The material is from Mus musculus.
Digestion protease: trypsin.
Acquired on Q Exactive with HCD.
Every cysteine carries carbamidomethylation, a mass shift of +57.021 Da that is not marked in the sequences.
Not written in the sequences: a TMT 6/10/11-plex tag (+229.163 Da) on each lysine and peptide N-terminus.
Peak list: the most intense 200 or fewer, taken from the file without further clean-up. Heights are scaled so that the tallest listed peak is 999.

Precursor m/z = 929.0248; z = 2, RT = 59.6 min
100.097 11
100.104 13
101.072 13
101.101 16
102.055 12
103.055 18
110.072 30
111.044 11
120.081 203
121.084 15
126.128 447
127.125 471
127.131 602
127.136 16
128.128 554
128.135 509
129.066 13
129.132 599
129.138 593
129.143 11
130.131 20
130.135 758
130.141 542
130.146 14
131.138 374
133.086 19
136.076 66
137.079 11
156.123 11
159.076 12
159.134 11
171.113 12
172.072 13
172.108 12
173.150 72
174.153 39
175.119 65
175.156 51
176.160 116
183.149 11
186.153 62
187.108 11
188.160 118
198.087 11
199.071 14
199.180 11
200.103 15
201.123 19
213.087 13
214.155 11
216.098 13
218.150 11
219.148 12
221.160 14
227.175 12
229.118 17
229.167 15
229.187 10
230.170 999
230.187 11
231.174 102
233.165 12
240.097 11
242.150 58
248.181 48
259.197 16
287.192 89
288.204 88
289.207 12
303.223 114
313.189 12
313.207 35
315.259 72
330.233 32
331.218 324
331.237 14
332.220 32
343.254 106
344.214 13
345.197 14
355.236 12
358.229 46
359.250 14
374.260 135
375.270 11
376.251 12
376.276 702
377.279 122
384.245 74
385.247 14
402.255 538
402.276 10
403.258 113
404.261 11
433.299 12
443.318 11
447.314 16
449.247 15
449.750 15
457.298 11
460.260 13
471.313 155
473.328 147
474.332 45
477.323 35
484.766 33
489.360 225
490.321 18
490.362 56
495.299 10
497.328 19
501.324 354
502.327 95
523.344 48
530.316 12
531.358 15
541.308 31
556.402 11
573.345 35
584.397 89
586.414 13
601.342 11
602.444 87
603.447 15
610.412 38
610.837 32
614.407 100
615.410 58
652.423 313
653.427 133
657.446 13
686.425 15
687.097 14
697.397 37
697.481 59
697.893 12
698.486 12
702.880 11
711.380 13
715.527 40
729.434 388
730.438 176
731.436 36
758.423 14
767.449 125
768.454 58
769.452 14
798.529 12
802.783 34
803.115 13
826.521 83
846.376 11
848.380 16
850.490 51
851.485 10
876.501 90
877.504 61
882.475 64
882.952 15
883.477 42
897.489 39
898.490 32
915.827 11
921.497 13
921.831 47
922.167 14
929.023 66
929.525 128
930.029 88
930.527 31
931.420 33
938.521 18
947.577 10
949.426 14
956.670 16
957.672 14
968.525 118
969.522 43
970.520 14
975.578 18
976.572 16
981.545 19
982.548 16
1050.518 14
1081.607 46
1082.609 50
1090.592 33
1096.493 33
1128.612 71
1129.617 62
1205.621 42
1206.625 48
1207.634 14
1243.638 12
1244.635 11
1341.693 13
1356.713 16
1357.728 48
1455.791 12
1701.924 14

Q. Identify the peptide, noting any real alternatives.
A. TAVLDFVDDYLK 0.99

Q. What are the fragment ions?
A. 230.170 -> whole tag, 130.135 -> reporter, 376.276 -> y(1), 127.131 -> reporter, 129.132 -> reporter, 129.138 -> reporter, 128.128 -> reporter, 130.141 -> reporter, 402.255 -> b(2), 128.135 -> reporter, 127.125 -> reporter, 126.128 -> reporter, 729.434 -> b(5), 131.138 -> reporter, 501.324 -> b(3), 331.218 -> b(1), 652.423 -> y(3), 489.360 -> y(2), 120.081 -> imm F, 730.438 -> b(5) M+1, 473.328 -> a(3), 374.260 -> a(2), 653.427 -> y(3) M+1, 929.525 -> precursor²⁺ M+1, 767.449 -> y(4), 377.279 -> y(1) M+1, 303.223 -> a(1), 403.258 -> b(2) M+1, 231.174 -> whole tag M+1, 614.407 -> b(4), 502.327 -> b(3) M+1, 876.501 -> b(6), 930.029 -> precursor²⁺ M+2, 384.245 -> b(2)-H2O, 1128.612 -> y(7), 929.023 -> precursor²⁺, 136.076 -> imm Y, 882.475 -> y(5), 1129.617 -> y(7) M+1, 877.504 -> b(6) M+1, 615.410 -> b(4) M+1, 768.454 -> y(4) M+1, 490.362 -> y(2) M+1, 1206.625 -> b(9) M+1, 474.332 -> a(3) M+1, 883.477 -> y(5) M+1, 1205.621 -> b(9), 731.436 -> b(5) M+2, 1090.592 -> b(8), 332.220 -> b(1) M+1, 930.527 -> precursor²⁺ M+3, 130.131 -> reporter, 981.545 -> y(6), 201.123 -> int. LD-CO, 975.578 -> b(7), 229.118 -> int. LD, 1356.713 -> y(9), 982.548 -> y(6) M+1, 127.136 -> reporter, 121.084 -> imm F M+1, 769.452 -> y(4) M+2, 130.146 -> reporter, 1207.634 -> b(9) M+2, 359.250 -> y(1)-NH3, 385.247 -> b(2)-H2O M+1, 586.414 -> a(4), 1243.638 -> y(8), 171.113 -> int. AV, 1455.791 -> y(10), 1244.635 -> y(8) M+1, 129.143 -> reporter, 137.079 -> imm Y M+1, 404.261 -> b(2) M+2, 947.577 -> a(7)

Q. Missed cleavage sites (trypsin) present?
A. Zero missed sites.

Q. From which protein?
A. Syntaxin-18 (Stx18, Q8VDS8), residues 132 to 143.

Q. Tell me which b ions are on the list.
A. b1, b2, b3, b4, b5, b6, b7, b8 and b9.

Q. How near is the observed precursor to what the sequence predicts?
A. m/z calculated: 929.0241. Resulting error: +0.7 ppm.